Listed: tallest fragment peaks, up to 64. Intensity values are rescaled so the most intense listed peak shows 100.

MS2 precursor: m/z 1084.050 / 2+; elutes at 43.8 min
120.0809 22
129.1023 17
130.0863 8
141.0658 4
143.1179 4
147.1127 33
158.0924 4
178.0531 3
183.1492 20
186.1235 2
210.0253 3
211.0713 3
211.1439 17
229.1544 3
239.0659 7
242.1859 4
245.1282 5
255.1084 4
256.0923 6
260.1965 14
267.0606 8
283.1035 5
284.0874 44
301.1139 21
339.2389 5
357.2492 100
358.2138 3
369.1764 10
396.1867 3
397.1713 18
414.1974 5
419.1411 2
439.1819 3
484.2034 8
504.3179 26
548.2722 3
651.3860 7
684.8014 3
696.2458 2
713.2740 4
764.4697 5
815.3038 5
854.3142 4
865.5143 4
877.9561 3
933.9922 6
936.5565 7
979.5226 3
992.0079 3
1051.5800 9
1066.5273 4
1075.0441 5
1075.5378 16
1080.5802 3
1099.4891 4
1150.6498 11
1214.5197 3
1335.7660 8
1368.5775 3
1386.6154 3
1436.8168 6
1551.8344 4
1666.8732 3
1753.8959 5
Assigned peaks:
- y1+, 147.1127
- y2+, 260.1965
- y3+, 357.2492
- y4+, 504.3179
- y5+, 651.3860
- y6+, 764.4697
- y7+, 865.5143
- y8+, 936.5565
- y9+, 1051.5800
- y10+, 1150.6498
- y12+, 1335.7660
- y13+, 1436.8168
- y14+, 1551.8344
- y15+, 1666.8732
- y16+, 1753.8959
- y17++, 933.9922
- b2+, 301.1139
- b3+, 414.1974
- y1-H2O+, 129.1023
- y1-NH3+, 130.0863
- y2-H2O+, 242.1859
- y3-H2O+, 339.2389
- b2-H2O+, 283.1035
- b2-NH3+, 284.0874
- b3-H2O+, 396.1867
- b3-NH3+, 397.1713
- b4-NH3+, 484.2034
- b6-H2O+, 713.2740
- b7-NH3+, 815.3038
- b10-NH3+, 1099.4891
- b11-NH3+, 1214.5197
- precursor-H2O++, 1075.0441
- precursor-NH3++, 1075.5378
- int(PL-CO), 183.1492
- int(GK), 186.1235
- int(PL), 211.1439
- int(FP), 245.1282
- int(FPL), 358.2138
- int(SDDT), 419.1411
- F immonium, 120.0809
Assignment: QD(+57.02)LSDDTGKVDATLFFPLK
Probability: 0.55
Also possible: (+57.02)-QDLSDDTGKVDATLFFPLK, 0.05
Same sequence; the site is what is uncertain.

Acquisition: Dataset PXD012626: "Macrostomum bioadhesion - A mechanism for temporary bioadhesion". Organism(s): Macrostomum lignano. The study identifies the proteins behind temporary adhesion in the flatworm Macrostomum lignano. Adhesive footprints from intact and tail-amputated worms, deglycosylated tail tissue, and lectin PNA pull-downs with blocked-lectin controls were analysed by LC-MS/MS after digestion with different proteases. Conditions of this sample: strain: DV1; material: adhesive footprints. The peptides come from proteins digested with trypsin. Fragmentation: HCD; instrument: Q Exactive.